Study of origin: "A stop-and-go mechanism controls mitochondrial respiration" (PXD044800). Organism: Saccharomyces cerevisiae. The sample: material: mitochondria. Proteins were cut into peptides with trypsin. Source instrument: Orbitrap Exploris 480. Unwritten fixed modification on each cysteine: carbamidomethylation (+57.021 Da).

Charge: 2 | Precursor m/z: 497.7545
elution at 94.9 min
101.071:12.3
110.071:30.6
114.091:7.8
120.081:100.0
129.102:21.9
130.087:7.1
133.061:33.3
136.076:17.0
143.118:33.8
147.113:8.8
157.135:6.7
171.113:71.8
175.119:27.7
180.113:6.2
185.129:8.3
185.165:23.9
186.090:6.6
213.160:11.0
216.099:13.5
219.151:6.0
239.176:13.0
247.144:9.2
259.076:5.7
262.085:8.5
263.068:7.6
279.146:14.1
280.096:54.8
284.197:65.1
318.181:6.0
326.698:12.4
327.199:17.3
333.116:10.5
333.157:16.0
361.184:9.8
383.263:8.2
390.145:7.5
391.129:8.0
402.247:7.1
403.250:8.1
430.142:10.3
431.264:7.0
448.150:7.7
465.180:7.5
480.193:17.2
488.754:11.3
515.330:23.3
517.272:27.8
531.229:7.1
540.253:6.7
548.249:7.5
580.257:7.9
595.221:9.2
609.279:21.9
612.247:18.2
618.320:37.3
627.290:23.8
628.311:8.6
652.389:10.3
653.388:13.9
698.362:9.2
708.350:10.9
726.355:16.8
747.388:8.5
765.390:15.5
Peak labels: y1 +N (133.061), y2 +M[Oxidation] (280.096), y4 +GQ (465.180), y5 +F (612.247), b2 +VA (171.113), b3 +L (284.197), b4 +V (383.263), y2-64 (216.099), y2-18 (262.085), y2-17 (263.068), y3-18 (390.145), y3-17 (391.129), y4-17 (448.150), y5-64 (548.249), y5-17 (595.221), a2 (143.118), precursor-18^2 (488.754), int AL-28 (157.135), int AL (185.129), int LV-28 (185.165), int LV (213.160), int VF-28 (219.151), int VF (247.144), int FGQ (333.157), int ALVF (431.264), int FGQM[Oxidation] (480.193), immonium Q (101.071), immonium F (120.081)
Top hit: VALVFGQM[Oxidation]N
Conf.: 99%
Other contenders: none
Modified residues: oxidation on M8
Theoretical neutral mass: 993.4954 Da
Backbone bonds with an ion: 6 of 8
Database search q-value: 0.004
Source protein: ATP synthase subunit beta, mitochondrial (ATP2, P00830)
Position in protein: 248-256
Species: Saccharomyces cerevisiae
Observed mass: 993.494 Da
Termini: one end was not made by the enzyme
Residues the ladder does not order: V1-A2, G6-Q7